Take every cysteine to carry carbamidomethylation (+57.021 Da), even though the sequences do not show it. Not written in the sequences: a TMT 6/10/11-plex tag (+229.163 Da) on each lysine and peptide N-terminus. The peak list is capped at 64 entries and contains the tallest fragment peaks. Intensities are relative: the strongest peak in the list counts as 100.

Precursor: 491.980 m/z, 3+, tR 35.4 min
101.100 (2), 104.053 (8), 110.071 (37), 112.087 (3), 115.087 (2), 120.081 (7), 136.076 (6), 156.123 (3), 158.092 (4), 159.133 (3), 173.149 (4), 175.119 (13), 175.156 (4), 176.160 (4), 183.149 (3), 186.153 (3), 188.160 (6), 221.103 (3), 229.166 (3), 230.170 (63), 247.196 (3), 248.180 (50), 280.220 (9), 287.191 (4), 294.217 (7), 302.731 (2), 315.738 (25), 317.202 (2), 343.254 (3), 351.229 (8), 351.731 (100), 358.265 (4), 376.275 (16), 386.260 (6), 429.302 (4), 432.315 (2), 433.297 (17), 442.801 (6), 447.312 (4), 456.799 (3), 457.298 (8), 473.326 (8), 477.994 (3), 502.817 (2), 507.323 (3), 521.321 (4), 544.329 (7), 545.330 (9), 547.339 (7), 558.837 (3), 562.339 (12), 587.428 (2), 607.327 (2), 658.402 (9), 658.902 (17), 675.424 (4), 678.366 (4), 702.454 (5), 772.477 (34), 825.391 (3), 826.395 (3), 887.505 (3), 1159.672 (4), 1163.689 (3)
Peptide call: KDPLEGK (99%)
Modifications: only the fixed ones; Explained intensity: 47%; Taxon: Oreochromis niloticus; Observed mass: 1472.918 Da; Residues the ladder does not order: none
Ion assignments:
  376.275 y1
  433.297 y2
  562.339 y3
  675.424 y4
  772.477 y5
  887.505 y6
  587.428 b1
  294.217 b1²⁺
  702.454 b2
  351.731 b2²⁺
  456.799 b4²⁺
  521.321 b5²⁺
  358.265 y1-H2O
  544.329 y3-H2O
  658.402 y4-NH3
  230.170 whole tag

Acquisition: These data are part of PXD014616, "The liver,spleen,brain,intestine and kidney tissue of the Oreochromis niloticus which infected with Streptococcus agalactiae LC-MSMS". The sample comes from Oreochromis niloticus niloticus. Sample details: fraction: 10. Proteolysis: trypsin. MS2 spectra: HCD, acquired on Q Exactive.